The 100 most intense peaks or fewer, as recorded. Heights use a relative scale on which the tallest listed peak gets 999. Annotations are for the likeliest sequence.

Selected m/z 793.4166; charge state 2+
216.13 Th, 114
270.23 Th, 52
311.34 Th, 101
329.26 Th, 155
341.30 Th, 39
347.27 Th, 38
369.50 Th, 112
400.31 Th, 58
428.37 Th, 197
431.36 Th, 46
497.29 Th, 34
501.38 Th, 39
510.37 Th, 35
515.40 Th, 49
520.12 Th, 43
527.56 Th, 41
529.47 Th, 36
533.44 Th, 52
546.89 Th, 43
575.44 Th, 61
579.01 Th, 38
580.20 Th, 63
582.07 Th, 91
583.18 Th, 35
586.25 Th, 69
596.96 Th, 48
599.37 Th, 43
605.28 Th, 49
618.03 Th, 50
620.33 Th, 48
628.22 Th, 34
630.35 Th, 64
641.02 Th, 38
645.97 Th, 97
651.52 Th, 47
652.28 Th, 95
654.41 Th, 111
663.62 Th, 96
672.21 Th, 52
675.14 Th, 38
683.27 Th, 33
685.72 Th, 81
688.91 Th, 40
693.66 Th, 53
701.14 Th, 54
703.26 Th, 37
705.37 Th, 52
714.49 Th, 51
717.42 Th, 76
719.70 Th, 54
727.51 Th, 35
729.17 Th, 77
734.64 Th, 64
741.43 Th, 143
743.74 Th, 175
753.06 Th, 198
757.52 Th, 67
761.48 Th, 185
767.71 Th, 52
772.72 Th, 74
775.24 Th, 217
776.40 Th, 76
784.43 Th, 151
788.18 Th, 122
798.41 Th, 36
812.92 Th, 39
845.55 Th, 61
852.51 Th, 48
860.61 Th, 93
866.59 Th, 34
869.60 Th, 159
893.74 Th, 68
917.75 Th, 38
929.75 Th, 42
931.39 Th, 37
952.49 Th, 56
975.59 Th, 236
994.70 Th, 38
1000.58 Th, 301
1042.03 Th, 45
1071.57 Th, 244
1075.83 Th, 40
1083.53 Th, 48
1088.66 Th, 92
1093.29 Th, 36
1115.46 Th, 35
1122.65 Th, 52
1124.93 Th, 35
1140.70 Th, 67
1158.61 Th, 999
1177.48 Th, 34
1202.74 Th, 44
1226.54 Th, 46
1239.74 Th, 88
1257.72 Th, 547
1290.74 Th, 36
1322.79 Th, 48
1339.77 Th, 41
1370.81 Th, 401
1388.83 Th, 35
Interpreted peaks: 347.27 y3 +TVK, 510.37 y4 +Y, 654.41 y6 +GS, 741.43 y7 +S, 869.60 y8 +Q, 1000.58 y9 +M, 1071.57 y10 +A, 1158.61 y11 +S, 1257.72 y12 +V, 1370.81 y13 +L, 216.13 b2 +SK, 329.26 b3 +L, 428.37 b4 +V, 515.40 b5 +S, 717.42 b7 +AM, 845.55 b8 +Q, 1239.74 b12, 852.51 y8-NH3, 1140.70 y11-H2O, 311.34 b3-H2O, 497.29 b5-H2O, 1322.79 b13-H2O, 400.31 a4, 784.43 precursor-H2O++
Shortlist:
#1 SKLVSAMQSGSYTVK (0.99)
Mods: none
Matched intensity: 47%
Bonds covered: 10 of 14
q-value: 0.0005
Precursor neutral mass: 1584.819 Da
Order not fixed by the main ion series: S1-K2, G10-S11, T13-K15

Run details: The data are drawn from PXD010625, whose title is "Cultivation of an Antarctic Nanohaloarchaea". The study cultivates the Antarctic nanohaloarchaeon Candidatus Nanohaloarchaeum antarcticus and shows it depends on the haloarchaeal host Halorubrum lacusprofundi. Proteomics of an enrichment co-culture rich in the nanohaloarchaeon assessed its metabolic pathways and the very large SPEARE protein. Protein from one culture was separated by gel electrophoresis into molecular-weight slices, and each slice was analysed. The sample: run type: fraction series; organism: Candidatus Nanohaloarchaeum antarcticus with Halorubrum lacusprofundi (enrichment co-culture); material: cells (whole cell protein extract); extract: SDS-PAGE gel slice, in-gel trypsin digest; fraction: gel slice 175-315 kDa. The protease used was trypsin. Data were collected on Orbitrap Fusion Lumos. Expect fragment mass errors of up to 0.5 m/z.